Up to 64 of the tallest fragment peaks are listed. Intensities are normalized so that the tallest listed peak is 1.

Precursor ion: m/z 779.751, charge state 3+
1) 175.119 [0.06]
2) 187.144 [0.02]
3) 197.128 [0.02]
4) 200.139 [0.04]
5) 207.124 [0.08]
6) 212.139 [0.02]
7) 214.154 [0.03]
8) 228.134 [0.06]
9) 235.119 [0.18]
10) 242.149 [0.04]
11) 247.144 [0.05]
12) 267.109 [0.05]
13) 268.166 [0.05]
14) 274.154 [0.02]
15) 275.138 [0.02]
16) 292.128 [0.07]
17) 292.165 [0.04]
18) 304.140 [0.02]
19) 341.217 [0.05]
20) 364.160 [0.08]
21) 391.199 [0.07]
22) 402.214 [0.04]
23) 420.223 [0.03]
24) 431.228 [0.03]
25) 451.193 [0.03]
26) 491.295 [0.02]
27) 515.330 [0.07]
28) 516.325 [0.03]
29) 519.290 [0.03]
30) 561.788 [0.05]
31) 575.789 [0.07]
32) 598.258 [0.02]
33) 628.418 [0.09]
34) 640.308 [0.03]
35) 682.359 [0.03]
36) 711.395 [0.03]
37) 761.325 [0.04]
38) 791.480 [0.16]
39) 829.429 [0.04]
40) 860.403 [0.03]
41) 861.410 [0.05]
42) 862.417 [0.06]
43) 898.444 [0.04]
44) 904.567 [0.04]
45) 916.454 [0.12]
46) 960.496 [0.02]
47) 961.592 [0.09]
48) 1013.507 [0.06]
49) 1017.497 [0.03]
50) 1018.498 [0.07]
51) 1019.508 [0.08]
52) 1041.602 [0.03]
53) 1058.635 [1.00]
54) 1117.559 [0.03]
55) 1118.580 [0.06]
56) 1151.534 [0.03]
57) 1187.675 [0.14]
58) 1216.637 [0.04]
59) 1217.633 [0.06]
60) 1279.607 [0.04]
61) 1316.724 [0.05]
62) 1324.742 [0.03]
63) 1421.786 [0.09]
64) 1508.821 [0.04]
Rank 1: KYQVYFSPHEPGIYILNIR
Match confidence: secure
Formula: C112H165N27O28 | Calculated monoisotopic mass: 2336.2317 Da | Explained intensity: 77% | Backbone bonds with an ion: 15 of 18 | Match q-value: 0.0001
Fragment matches: 175.119 (y1), 515.330 (y4), 628.418 (y5), 791.480 (y6), 904.567 (y7), 961.592 (y8), 1058.635 (y9), 1187.675 (y10), 1324.742 (y11), 1421.786 (y12), 711.395 (y12^2+), 1508.821 (y13), 292.165 (b2), 420.223 (b3), 519.290 (b4), 682.359 (b5), 829.429 (b6), 916.454 (b7), 1013.507 (b8), 575.789 (b9^2+), 1279.607 (b10), 640.308 (b10^2+), 1041.602 (y9-NH3), 274.154 (b2-H2O), 275.138 (b2-NH3), 402.214 (b3-H2O), 898.444 (b7-H2O), 491.295 (a4), 200.139 (int. QV-CO), 207.124 (int. PH-CO), 228.134 (int. QV), 235.119 (int. PH), 267.109 (int. HE), 268.166 (int. PGI), 292.128 (int. YQ), 341.217 (int. ILN), 364.160 (int. PHE), 391.199 (int. YQV), 431.228 (int. PGIY), 451.193 (int. SPHE)

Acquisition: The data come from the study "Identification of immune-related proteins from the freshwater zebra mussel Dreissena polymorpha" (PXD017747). Source species: Dreissena polymorpha. Digestion: trypsin. The mass spectrometer was Q Exactive HF.